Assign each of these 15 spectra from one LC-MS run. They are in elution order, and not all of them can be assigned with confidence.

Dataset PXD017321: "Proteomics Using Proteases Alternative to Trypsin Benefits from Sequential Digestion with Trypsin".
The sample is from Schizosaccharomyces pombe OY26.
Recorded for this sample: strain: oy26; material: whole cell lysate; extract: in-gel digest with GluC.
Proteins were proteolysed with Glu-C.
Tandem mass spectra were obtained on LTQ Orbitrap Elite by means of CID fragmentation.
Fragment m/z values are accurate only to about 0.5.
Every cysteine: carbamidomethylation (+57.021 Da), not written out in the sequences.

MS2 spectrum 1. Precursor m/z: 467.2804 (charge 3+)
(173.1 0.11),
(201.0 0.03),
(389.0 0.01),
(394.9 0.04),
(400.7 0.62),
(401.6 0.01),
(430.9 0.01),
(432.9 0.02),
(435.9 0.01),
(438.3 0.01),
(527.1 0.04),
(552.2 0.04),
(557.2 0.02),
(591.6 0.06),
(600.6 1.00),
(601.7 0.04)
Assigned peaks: 552.2 (y9(2+)) | 600.6 (y10(2+) +P) | 400.7 (y10(3+)) | 201.0 (b2 +SL) | 173.1 (a2)
Rank 1: SLPSQKKQKKVE 60%; else other 40%

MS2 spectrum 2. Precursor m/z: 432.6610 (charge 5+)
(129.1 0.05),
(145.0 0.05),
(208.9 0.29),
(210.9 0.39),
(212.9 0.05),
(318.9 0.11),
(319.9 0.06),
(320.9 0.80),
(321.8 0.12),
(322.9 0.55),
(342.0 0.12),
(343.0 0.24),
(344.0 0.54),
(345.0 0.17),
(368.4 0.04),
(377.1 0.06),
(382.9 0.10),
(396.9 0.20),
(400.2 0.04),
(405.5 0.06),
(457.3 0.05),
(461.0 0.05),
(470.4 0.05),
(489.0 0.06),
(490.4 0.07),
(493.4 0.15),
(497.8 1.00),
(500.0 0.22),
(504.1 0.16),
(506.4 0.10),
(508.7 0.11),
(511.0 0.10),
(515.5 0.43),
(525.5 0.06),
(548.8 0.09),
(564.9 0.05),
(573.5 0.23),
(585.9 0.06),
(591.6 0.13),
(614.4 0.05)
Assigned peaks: 490.4 (y4) | 382.9 (y10(3+)) | 506.4 (y13(3+) +IEK) | 548.8 (y15(3+) +GA) | 322.9 (b7(2+)) | 573.5 (b6 or y10(2+))
Rank 1: TASKKGAIEKPSKSKKITKE 90%
Mass error: +0.0 ppm; Bond coverage: 4 of 19; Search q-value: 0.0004; Protein's organism: Schizosaccharomyces pombe

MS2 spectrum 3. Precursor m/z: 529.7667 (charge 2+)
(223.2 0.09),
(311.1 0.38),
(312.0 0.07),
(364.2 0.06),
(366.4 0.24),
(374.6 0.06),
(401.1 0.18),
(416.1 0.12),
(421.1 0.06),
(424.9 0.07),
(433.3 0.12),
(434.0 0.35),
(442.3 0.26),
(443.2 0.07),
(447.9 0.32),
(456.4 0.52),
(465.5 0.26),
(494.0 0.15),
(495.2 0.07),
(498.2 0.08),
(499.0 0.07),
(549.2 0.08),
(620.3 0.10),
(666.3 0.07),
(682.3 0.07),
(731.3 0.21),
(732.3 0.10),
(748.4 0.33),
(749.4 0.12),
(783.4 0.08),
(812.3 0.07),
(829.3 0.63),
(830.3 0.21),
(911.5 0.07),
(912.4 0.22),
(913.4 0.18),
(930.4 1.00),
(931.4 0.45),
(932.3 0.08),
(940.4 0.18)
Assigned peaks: 311.1 (y2 +YE) | 666.3 (y5 +RAQ) | 829.3 (y6 +Y) | 930.4 (y7 +T) | 549.2 (b4) | 620.3 (b5 +A) | 748.4 (b6 +Q) | 911.5 (b7 +Y) | 456.4 (b7(2+)) | 421.1 (y3-H2O) | 812.3 (y6-NH3) | 912.4 (y7-H2O) | 731.3 (b6-NH3) | 732.3 (b6-NH3 isotope) | 749.4 (b6 isotope) | 830.3 (y6 isotope) | 931.4 (y7 isotope)
Rank 1: KTYRAQYE 99%
Mass error: -0.4 ppm; Bond coverage: 7 of 7; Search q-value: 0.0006; Protein's organism: Schizosaccharomyces pombe

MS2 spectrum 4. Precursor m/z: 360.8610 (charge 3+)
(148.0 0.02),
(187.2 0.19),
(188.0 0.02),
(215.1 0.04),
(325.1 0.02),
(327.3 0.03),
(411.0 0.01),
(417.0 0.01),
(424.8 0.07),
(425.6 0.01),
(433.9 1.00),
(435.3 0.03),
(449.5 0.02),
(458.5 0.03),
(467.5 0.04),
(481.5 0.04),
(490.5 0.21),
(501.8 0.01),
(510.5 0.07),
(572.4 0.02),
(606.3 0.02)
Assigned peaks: 148.0 (y1 +E) | 433.9 (y7(2+)) | 490.5 (y8(2+) +L) | 327.3 (y8(3+)) | 215.1 (b2 +TL) | 467.5 (b8(2+)) | 424.8 (y7-H2O(2+)) | 481.5 (y8-H2O(2+)) | 187.2 (a2)
Rank 1: TLSRAKFEE 99%
Mass error: +0.0 ppm; Bond coverage: 3 of 8; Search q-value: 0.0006; Protein's organism: Schizosaccharomyces pombe

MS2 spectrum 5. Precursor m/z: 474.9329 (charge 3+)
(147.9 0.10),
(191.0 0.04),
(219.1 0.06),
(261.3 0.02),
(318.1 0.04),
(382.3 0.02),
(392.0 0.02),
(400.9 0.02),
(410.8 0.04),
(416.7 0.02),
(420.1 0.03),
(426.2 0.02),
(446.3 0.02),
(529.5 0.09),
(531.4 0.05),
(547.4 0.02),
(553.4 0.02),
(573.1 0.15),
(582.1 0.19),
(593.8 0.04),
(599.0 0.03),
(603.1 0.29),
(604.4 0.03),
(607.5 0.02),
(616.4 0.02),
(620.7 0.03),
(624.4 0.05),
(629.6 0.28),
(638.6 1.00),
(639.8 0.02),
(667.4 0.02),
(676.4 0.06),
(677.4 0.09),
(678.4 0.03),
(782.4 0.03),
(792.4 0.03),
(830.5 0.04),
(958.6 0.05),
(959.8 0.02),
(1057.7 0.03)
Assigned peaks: 147.9 (y1 +E) | 553.4 (y10(2+)) | 603.1 (y11(2+) +V) | 676.4 (y12(2+) +F) | 219.1 (b2 +AF) | 318.1 (b3 +V) | 446.3 (b4 +K) | 531.4 (b10(2+)) | 582.1 (b11(2+) +T) | 638.6 (b12(2+) +L) | 593.8 (y11-H2O(2+)) | 529.5 (b5-H2O) | 573.1 (b11-H2O(2+)) | 629.6 (b12-H2O(2+)) | 191.0 (a2)
Rank 1: AFVKTGKSLETLE 99%
Mass error: +0.2 ppm; Bond coverage: 7 of 12; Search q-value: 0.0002; Protein's organism: Schizosaccharomyces pombe

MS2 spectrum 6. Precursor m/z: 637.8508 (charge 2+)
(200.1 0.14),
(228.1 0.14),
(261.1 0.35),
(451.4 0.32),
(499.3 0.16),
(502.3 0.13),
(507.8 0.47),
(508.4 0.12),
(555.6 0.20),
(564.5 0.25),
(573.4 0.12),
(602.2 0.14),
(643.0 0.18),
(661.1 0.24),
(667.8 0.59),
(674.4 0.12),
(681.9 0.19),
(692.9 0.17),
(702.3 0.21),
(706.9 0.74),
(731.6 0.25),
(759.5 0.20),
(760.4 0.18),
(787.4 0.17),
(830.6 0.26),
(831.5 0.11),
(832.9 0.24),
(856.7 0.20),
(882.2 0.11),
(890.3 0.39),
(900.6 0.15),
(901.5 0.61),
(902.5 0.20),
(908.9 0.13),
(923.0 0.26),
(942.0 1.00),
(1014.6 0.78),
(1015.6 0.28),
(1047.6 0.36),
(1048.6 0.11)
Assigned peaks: 261.1 (y2 +LE) | 573.4 (y6) | 731.6 (y8 +SA) | 1047.6 (y11 +SKT) | 228.1 (b2 +NI) | 702.3 (b7) | 759.5 (b8 +G) | 830.6 (b9 +A) | 901.5 (b10 +A) | 451.4 (b10(2+)) | 1014.6 (b11 +I) | 507.8 (b11(2+)) | 564.5 (b12(2+) +L) | 200.1 (a2) | 674.4 (a7) | 831.5 (b9 isotope) | 902.5 (b10 isotope) | 1015.6 (b11 isotope) | 1048.6 (y11 isotope)
Rank 1: NISKTSAGAAILE 99%
Mass error: -0.6 ppm; Bond coverage: 8 of 12; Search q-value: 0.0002; Protein's organism: Schizosaccharomyces pombe

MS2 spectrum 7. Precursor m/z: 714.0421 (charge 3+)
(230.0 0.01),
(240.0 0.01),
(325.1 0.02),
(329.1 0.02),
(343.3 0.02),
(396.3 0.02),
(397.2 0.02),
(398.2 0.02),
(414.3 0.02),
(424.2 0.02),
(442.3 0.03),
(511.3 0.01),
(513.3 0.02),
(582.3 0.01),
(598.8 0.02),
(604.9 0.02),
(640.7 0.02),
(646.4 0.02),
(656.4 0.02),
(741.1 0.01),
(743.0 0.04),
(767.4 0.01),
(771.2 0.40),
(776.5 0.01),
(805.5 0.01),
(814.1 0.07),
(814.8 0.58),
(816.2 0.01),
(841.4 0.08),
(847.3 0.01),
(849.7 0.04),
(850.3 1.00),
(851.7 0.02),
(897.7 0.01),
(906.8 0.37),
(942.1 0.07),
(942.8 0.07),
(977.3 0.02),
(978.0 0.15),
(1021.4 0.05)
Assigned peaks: 814.8 (y15(2+)) | 850.3 (y16(2+) +A) | 906.8 (y17(2+) +L) | 942.1 (y18(2+) +A) | 978.0 (y19(2+) +A) | 442.3 (b5) | 513.3 (b6 +A) | 414.3 (a5) | 771.2 (b9 or y14(2+))
Rank 1: VSAALASGNYDIVSSKKSTIE 90%
Mass error: -0.7 ppm; Bond coverage: 5 of 20; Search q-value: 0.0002; Protein's organism: Schizosaccharomyces pombe

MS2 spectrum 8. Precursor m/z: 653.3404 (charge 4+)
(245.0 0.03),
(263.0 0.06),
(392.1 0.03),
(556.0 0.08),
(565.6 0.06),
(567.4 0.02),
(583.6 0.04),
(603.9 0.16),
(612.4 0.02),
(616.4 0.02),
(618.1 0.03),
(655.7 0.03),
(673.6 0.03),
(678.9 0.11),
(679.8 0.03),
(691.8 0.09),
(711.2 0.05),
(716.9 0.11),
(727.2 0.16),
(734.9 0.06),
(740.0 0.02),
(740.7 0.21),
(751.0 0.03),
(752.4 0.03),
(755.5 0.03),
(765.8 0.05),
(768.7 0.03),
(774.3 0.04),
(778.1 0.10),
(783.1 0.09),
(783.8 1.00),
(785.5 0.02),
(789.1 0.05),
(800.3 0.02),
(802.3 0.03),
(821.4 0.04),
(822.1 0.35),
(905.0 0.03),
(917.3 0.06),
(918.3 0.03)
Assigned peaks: 263.0 (y2 +DE) | 392.1 (y3 +E) | 802.3 (y7) | 917.3 (y8 +D) | 752.4 (b8) | 691.8 (b14(2+)) | 727.2 (b15(2+) +A) | 905.0 (b18(2+) +LKD) | 603.9 (b18(3+)) | 678.9 (b20(3+) +PQ) | 716.9 (b21(3+) +N) | 740.7 (b22(3+) +A) | 822.1 (b24(3+) +ED) | 245.0 (y2-H2O) | 783.8 (b16(2+) or b23(3+)) | 918.3 (y8 isotope)
Rank 1: ALVRAGALKDSDIAALKDPQNAEDE 99%
Mass error: +1.1 ppm; Bond coverage: 10 of 24; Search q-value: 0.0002; Protein's organism: Schizosaccharomyces pombe

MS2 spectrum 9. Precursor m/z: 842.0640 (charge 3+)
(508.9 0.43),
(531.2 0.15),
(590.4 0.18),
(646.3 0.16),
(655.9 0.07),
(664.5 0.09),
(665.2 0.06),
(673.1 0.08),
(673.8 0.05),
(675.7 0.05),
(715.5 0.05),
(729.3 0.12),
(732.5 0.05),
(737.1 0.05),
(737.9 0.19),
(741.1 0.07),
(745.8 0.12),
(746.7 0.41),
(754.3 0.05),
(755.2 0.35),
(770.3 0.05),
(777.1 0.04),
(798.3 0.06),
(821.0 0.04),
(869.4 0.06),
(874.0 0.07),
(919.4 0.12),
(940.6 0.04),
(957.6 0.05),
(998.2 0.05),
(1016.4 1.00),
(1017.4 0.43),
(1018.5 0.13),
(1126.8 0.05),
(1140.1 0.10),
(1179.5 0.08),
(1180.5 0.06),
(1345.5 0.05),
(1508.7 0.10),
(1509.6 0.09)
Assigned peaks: 531.2 (y4) | 646.3 (y5 +D) | 919.4 (y7 +SW) | 1016.4 (y8 +P) | 508.9 (y8(2+)) | 1179.5 (y9 +Y) | 590.4 (y9(2+)) | 729.3 (y11(2+) +DY) | 1345.5 (b12) | 673.1 (b12(2+)) | 1508.7 (b13 +Y) | 755.2 (b13(2+)) | 664.5 (b12-H2O(2+)) | 745.8 (b13-H2O(2+)) | 1017.4 (y8 isotope) | 1180.5 (y9 isotope) | 1509.6 (b13 isotope)
Rank 1: GDTPLNKNLNDYYPSWDQRVE 90%
Mass error: +1.4 ppm; Bond coverage: 6 of 20; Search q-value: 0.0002; Protein's organism: Schizosaccharomyces pombe

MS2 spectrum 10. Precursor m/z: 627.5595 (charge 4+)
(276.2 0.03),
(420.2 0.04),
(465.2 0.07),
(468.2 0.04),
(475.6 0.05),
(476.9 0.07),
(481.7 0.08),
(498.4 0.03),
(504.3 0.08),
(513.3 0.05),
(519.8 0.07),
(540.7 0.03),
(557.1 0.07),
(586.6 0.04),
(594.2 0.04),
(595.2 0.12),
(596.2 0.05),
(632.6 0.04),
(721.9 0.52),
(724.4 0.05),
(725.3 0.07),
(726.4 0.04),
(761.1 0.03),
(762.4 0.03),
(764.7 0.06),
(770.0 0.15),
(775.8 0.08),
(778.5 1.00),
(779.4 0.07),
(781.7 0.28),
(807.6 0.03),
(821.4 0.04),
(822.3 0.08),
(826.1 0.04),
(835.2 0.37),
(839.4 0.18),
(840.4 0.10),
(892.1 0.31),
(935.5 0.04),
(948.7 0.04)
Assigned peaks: 465.2 (y4) | 725.3 (y6 +LF) | 839.4 (y7 +N) | 721.9 (b14(2+)) | 481.7 (b14(3+)) | 778.5 (b15(2+) +L) | 835.2 (b16(2+) +I) | 892.1 (b17(2+) +N) | 948.7 (b18(2+) +L) | 781.7 (b22(3+)) | 821.4 (y7-H2O) | 822.3 (y7-NH3) | 935.5 (y8-NH3) | 595.2 (b17(3+) or y5-NH3) | 726.4 (y6 isotope) | 840.4 (y7 isotope)
Rank 1: TKGDVENHDSSTNGLINLFKNGF 90%
Mass error: +0.0 ppm; Bond coverage: 7 of 22; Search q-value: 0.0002; Protein's organism: Schizosaccharomyces pombe

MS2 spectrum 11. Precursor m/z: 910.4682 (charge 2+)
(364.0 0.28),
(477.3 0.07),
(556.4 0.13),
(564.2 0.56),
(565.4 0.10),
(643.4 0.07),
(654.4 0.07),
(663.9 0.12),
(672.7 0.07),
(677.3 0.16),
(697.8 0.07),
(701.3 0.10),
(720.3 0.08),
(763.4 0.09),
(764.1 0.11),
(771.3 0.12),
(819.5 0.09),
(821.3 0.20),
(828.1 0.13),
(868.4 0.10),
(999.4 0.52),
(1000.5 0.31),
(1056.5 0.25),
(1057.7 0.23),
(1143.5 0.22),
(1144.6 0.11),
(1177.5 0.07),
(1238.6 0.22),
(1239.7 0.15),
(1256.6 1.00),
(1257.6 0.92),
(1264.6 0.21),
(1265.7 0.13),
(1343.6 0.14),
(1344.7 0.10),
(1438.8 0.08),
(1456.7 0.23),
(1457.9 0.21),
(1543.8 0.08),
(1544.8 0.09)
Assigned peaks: 364.0 (y3 +SEE) | 477.3 (y4 +L) | 564.2 (y5 +S) | 677.3 (y6 +I) | 821.3 (y8 +GS) | 1177.5 (y11 +KDL) | 1264.6 (y12 +S) | 643.4 (b6) | 771.3 (b7 +K) | 999.4 (b9 +DL) | 1056.5 (b10 +G) | 1143.5 (b11 +S) | 1256.6 (b12 +I) | 1343.6 (b13 +S) | 672.7 (b13(2+)) | 1456.7 (b14 +L) | 1543.8 (b15 +S) | 868.4 (b8-H2O) | 1238.6 (b12-H2O) | 1438.8 (b14-H2O) | 565.4 (y5 isotope) | 1000.5 (b9 isotope) | 1144.6 (b11 isotope) | 1239.7 (b12-H2O isotope) | 1257.6 (b12 isotope) | 1265.7 (y12 isotope) | 1344.7 (b13 isotope) | 1457.9 (b14 isotope) | 1544.8 (b15 isotope)
Rank 1: SLNQLSKDLGSISLSEE 99%
Mass error: +0.4 ppm; Bond coverage: 10 of 16; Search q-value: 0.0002; Protein's organism: Schizosaccharomyces pombe

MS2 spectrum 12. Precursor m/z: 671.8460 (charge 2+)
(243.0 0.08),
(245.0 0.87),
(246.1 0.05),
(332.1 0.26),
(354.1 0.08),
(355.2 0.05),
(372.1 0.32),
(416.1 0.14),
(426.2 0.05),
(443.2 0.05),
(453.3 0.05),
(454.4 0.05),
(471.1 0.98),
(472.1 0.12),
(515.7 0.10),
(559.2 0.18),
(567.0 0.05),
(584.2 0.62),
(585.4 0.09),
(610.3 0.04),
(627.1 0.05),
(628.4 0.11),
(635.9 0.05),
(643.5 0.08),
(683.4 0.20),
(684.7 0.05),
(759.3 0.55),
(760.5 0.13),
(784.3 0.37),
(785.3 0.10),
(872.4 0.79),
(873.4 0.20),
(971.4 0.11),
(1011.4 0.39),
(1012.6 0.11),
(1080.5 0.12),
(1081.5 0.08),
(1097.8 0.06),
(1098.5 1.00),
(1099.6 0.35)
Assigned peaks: 245.0 (y2 +PE) | 332.1 (y3 +S) | 559.2 (y5 +NI) | 759.3 (y7 +VT) | 872.4 (y8 +I) | 971.4 (y9 +V) | 372.1 (b3 +[Acetyl]-SNQ) | 471.1 (b4 +V) | 584.2 (b5 +I) | 683.4 (b6 +V) | 784.3 (b7 +T) | 1011.4 (b9 +NI) | 1098.5 (b10 +S) | 354.1 (b3-H2O) | 453.3 (b4-H2O) | 567.0 (b5-NH3) | 1080.5 (b10-H2O) | 443.2 (a4) | 472.1 (b4 isotope) | 585.4 (b5 isotope) | 785.3 (b7 isotope) | 873.4 (y8 isotope)
Rank 1: [Acetyl]-SNQVIVTNISPE 99%
Mass error: -0.1 ppm; Bond coverage: 7 of 11; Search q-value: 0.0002; Protein's organism: Schizosaccharomyces pombe

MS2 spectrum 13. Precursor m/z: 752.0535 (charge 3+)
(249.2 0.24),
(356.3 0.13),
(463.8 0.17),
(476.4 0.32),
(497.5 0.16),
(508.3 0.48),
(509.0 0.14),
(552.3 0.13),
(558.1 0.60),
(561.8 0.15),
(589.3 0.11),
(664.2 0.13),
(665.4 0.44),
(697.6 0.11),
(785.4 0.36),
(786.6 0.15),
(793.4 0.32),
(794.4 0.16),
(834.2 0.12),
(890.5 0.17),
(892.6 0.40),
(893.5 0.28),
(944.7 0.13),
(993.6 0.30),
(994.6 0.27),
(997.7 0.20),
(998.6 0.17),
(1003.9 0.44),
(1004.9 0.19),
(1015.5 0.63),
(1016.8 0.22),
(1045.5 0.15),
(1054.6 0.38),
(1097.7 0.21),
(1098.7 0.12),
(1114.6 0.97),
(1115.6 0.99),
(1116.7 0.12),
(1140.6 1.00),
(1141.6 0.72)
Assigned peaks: 249.2 (y2 +TE) | 476.4 (y4 +QV) | 589.3 (y5 +I) | 785.4 (y7 +PV) | 1140.6 (y10 +PEE) | 1015.5 (b10) | 508.3 (b10(2+)) | 1114.6 (b11 +V) | 558.1 (b11(2+)) | 1003.9 (b19(2+)) | 786.6 (y7 isotope) | 1141.6 (y10 isotope)
Rank 1: TDSLNQATLAVPEEPVIQVTE 90%
Mass error: +0.5 ppm; Bond coverage: 6 of 20; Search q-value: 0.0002; Protein's organism: Schizosaccharomyces pombe

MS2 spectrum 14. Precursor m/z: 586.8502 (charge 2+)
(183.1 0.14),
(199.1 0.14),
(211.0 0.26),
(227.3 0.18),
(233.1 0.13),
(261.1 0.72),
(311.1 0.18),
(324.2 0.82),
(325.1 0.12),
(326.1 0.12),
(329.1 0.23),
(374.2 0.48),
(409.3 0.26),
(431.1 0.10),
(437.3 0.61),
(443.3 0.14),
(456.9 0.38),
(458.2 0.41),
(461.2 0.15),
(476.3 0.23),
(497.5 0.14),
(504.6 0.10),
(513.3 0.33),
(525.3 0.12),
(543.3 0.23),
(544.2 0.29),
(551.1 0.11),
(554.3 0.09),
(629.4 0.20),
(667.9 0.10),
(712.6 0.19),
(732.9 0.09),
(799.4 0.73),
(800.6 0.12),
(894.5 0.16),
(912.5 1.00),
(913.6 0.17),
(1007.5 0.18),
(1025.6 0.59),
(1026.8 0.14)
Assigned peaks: 799.4 (y7) | 912.5 (y8 +I) | 461.2 (b4) | 1025.6 (b9) | 443.3 (b4-H2O) | 1007.5 (b9-H2O) | 233.1 (a2) | 261.1 (y2 or b2) | 374.2 (y3 or b3) | 894.5 (b8-H2O or y8-H2O) | 913.6 (y8 isotope)
Rank 1: IFISQPILLE 98%
Mass error: +0.5 ppm; Bond coverage: 4 of 9; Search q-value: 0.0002; Protein's organism: Schizosaccharomyces pombe

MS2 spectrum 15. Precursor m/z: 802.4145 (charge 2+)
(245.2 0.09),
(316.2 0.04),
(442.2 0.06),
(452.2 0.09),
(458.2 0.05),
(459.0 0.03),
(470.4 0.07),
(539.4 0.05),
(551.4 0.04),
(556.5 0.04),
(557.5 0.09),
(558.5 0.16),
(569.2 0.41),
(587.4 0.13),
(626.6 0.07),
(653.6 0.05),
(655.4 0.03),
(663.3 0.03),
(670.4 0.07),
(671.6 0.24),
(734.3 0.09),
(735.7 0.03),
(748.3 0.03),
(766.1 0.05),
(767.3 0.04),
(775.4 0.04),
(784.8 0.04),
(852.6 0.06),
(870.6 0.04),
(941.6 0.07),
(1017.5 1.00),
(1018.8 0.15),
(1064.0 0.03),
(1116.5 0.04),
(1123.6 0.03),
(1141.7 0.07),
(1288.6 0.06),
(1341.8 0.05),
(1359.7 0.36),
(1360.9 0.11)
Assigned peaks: 245.2 (y2 +PE) | 316.2 (y3 +A) | 663.3 (y6 +SIF) | 734.3 (y7 +A) | 1017.5 (y10 +PSV) | 1116.5 (y11 +V) | 587.4 (b6) | 870.6 (b9 +PSV) | 941.6 (b10 +A) | 1141.7 (b12 +SI) | 1288.6 (b13 +F) | 1359.7 (b14 +A) | 558.5 (y5-H2O) | 470.4 (b5-H2O) | 569.2 (b6-H2O) | 852.6 (b9-H2O) | 1123.6 (b12-H2O) | 1341.8 (b14-H2O) | 1360.9 (b14 isotope)
Rank 1: [Acetyl]-VASSTVPSVASIFAPE 90%
Mass error: +0.2 ppm; Bond coverage: 7 of 15; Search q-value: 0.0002; Protein's organism: Schizosaccharomyces pombe